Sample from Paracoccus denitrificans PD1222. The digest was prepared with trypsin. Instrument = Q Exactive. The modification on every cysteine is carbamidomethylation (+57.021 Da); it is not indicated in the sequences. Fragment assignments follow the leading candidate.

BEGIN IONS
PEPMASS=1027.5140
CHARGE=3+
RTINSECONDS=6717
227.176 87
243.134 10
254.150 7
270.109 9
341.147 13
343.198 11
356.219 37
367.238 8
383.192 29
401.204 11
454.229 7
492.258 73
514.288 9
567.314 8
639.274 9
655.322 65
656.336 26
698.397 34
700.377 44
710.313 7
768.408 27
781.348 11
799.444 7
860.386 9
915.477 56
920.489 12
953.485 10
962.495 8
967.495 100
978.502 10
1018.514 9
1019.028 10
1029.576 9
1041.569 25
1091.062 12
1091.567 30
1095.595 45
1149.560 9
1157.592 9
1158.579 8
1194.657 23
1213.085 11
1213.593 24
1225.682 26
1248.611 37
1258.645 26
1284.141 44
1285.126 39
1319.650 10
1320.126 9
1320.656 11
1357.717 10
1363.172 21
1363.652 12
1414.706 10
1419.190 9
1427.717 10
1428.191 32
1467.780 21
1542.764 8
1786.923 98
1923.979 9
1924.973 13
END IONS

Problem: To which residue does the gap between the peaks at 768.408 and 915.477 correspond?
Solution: The interval measures 147.069 and matches phenylalanine (F), residue mass 147.068.

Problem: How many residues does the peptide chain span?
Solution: 28 residues long.

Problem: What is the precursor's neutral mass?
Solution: 3079.520 Da, obtained as 3 × (m/z − 1.00728).

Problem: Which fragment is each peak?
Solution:
492.258  y4
655.322  y5
768.408  y6
915.477  y7
1157.592  y9
1258.645  y10
1357.717  y11
1786.923  y15
962.495  y16++
1091.062  y19++
1213.085  y21++
1248.611  y22++
1284.141  y23++
1319.650  y24++
1363.172  y25++
227.176  b2
356.219  b3
514.288  b5
1419.190  y26-NH3++
567.314  b6-H2O
953.485  b19-H2O++
243.134  internal-IE
401.204  internal-IESA
1091.567  y19++ M+1
1213.593  y21++ M+1

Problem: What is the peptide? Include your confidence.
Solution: LIESAAAEDGTVHPFQGVTEIFIYPGYR (prob. 0.99)

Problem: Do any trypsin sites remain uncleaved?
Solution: Missed sites: 0.